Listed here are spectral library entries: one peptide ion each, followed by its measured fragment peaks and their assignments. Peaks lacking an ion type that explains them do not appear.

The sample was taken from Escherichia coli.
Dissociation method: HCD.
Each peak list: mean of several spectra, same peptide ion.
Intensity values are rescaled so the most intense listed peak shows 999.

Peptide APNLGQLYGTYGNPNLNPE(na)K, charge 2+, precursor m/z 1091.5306
129.103	617	y1-H2O
130.087	169	y1-NH3
136.076	250	imm. Y
141.103	474	a2
147.113	690	y1
169.097	343	b2
265.128	150	b3-H2O
283.141	999	b3
368.230	825	a4
382.210	236	internal PNLG
396.227	438	b4
453.246	301	b5
509.235	168	y4
510.265	326	internal PNLGQ
564.277	281	b6-NH3
581.303	469	b6
623.349	155	internal PNLGQL
666.397	175	a7
677.361	242	b7-NH3
694.387	240	b7
736.357	113	y6
792.372	115	y14-H2O 2+
833.408	231	y7
857.436	129	b8
950.468	233	y17 2+
1004.472	296	y9
1056.010	223	y19 2+
1082.509	129	precursor-H2O 2+
1083.009	276	precursor-NH3 2+
1167.539	248	y10
1268.586	186	y11
1307.605	137	y12-H2O
1308.592	171	y12-NH3
1325.615	850	y12
1471.644	174	y13-NH3
1488.670	876	y13
1583.729	229	y14-H2O
1601.771	561	y14
1712.792	112	y15-NH3
1729.799	120	y15
1786.833	566	y16
P(correct): 0.99

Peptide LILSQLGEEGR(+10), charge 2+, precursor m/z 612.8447
101.071	292	imm. Q
102.055	126	imm. E
185.127	300	y1
199.180	999	a2
227.175	405	b2
242.148	332	y2
300.155	60	internal LGE
371.190	178	y3
557.254	364	y5
670.338	258	y6
780.381	31	y7-H2O
781.372	76	y7-NH3
798.394	69	y7
867.413	36	y8-H2O
885.427	394	y8
980.499	42	y9-H2O
981.496	46	y9-H2O isotope
998.512	348	y9
P(correct): 0.99